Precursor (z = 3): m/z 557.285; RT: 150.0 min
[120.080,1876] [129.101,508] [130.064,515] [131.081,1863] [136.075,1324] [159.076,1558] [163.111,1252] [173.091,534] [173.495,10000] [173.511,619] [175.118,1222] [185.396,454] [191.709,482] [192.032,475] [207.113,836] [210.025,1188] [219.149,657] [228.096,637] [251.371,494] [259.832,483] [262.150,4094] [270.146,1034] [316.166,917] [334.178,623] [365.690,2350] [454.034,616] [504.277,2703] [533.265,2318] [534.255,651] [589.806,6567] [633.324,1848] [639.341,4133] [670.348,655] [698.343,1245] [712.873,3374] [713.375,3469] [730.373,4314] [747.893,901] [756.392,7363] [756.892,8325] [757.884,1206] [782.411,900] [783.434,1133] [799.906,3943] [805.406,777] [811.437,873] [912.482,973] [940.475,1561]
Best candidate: none found
Precursor neutral mass: 1668.833 Da

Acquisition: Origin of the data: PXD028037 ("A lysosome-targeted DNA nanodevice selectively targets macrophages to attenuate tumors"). Sample from Mus musculus. The protein sample was treated with trypsin for digestion. Instrument and fragmentation method: Orbitrap Fusion Lumos, HCD.